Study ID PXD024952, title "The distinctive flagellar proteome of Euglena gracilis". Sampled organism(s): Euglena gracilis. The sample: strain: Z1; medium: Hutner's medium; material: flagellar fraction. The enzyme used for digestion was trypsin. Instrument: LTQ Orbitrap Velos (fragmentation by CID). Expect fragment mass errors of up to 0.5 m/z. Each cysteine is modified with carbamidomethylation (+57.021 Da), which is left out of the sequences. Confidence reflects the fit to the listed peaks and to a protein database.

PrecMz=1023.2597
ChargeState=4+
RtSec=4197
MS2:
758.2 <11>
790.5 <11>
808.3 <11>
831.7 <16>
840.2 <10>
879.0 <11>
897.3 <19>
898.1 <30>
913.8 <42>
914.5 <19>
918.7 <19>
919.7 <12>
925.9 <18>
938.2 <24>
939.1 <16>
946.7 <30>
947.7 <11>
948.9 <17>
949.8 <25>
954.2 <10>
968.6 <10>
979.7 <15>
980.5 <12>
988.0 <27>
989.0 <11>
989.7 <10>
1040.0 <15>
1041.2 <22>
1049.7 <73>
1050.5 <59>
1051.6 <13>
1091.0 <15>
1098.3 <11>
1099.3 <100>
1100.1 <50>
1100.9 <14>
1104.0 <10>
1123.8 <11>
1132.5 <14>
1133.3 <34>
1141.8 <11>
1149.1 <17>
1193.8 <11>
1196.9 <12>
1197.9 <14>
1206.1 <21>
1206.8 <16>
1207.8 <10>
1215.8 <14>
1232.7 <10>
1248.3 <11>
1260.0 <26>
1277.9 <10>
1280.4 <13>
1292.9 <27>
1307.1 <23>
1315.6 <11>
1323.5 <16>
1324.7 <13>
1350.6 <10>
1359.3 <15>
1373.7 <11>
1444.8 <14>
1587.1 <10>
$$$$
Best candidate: TIVMGVNHTEYQASM(+15.99)DVVSNASCTTNCLAPLVHVLLK with an M+1 precursor
Chance of being right: 0.30
Other contenders: TIVMGVNHTEYQASM(+15.99)DVVSNASCTTN(+0.98)CLAPLVHVLLK, probability 0.25; TIVMGVNHTEYQASM(+15.99)DVVSN(+0.98)ASCTTNCLAPLVHVLLK, probability 0.15; TIVM(+15.99)GVNHTEYQASMDVVSN(+0.98)ASCTTNCLAPLVHVLLK, probability 0.10
Measured neutral mass: 4089.010 Da (M+1 peak)
What each peak is (top candidate):
* 913.8 = y16(2+)
* 918.7 = y8
* 919.7 = y8 iso1
* 989.7 = y9
* 1040.0 = b19(2+)
* 1049.7 = y19(2+)
* 1099.3 = y20(2+)
* 1132.5 = b21(2+)
* 1206.1 = y22(2+)
* 1323.5 = y24(2+)
* 1373.7 = b12
* 1444.8 = b13